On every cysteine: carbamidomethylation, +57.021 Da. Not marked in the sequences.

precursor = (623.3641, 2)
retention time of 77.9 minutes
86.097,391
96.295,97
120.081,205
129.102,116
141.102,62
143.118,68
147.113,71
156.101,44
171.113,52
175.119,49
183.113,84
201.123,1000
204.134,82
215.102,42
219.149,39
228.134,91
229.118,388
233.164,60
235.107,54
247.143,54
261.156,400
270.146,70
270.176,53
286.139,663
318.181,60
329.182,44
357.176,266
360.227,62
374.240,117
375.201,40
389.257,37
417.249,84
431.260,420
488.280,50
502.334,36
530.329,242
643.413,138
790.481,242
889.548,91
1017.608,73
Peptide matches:
  DLGAVFLVGIGGK (0.99)
Elemental formula: C58H96N14O16
Theoretical neutral mass: 1244.7129 Da
Intensity explained: 88%
Bonds covered: 11 of 12
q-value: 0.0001
Protein match: Aspartate--ammonia ligase (asnA, P63624)
Protein's organism: Escherichia coli
Residues the ladder does not order: D1-L2
Interpreted peaks: 201.123 a2, 286.139 b3, 431.260 y5, 261.156 y3, 86.097 imm(L/I), 229.118 b2, 357.176 b4, 530.329 y6, 790.481 y8, 120.081 imm(F), 643.413 y7, 374.240 y4, 129.102 y1-18, 889.548 y9, 228.134 int(GAV), 417.249 int(FLVG), 204.134 y2, 1017.608 y11, 147.113 y1, 143.118 int(LG-28), 360.227 int(VFL), 318.181 int(AVF), 247.143 int(VF), 171.113 int(LG), 329.182 a4, 375.201 int(GAVF), 219.149 int(VF-28)

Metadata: The sample material stems from Escherichia coli. For digestion, trypsin was used. Mass spectrometer: Q Exactive. Fragmentation method: HCD.